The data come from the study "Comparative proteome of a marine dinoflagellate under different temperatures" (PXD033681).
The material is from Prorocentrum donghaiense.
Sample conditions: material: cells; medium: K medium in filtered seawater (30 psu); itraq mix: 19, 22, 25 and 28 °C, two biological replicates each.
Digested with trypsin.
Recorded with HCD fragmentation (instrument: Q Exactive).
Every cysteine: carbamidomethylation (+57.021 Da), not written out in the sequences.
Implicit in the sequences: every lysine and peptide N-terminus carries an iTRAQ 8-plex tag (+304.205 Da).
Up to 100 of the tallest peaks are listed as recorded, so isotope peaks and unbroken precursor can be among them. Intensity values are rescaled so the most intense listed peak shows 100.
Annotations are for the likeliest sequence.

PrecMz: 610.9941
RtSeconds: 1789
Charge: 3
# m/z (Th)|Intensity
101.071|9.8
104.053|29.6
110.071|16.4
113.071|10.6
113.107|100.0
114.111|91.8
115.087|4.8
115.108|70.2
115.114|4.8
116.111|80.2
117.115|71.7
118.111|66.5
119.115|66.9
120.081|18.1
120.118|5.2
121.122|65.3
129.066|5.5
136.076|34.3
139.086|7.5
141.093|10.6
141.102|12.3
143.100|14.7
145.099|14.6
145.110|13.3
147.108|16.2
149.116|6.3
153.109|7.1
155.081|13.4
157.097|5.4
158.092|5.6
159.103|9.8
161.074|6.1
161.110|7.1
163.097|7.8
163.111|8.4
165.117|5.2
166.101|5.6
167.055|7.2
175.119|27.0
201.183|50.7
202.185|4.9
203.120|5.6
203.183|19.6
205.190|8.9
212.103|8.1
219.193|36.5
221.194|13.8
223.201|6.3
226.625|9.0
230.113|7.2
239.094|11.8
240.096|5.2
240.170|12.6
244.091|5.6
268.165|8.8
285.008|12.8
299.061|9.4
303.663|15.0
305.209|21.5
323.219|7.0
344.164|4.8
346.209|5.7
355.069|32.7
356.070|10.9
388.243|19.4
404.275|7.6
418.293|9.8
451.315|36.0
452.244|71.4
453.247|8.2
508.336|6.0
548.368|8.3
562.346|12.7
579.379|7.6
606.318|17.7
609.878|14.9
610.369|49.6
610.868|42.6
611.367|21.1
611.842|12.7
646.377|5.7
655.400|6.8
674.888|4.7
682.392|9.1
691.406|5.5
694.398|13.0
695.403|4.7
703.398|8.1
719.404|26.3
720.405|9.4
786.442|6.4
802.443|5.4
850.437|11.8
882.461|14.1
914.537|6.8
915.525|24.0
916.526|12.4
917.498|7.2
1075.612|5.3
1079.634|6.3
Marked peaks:
451.315  y1
579.379  y2
694.398  y3
882.461  y5
452.244  b1
606.318  b3
719.404  b4
850.437  b5
562.346  y2-NH3
655.400  b4-CH4SO
786.442  b5-CH4SO
691.406  a4
268.165  int PGI
101.071  Q immonium
104.053  M immonium
305.209  whole tag
113.107  reporter
114.111  reporter
115.108  reporter
115.114  reporter
116.111  reporter
117.115  reporter
118.111  reporter
119.115  reporter
120.118  reporter
121.122  reporter
453.247  b1 isotope
695.403  y3 isotope
720.405  b4 isotope
Candidates:
1. M(ox)PGIMVGMDQK: very strong
PTMs: oxidation on M1 | Elemental formula: C64[13C]14H135N19[15N]2O22S3 | Error: -3.2 ppm | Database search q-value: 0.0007 | Measured neutral mass: 1829.960 Da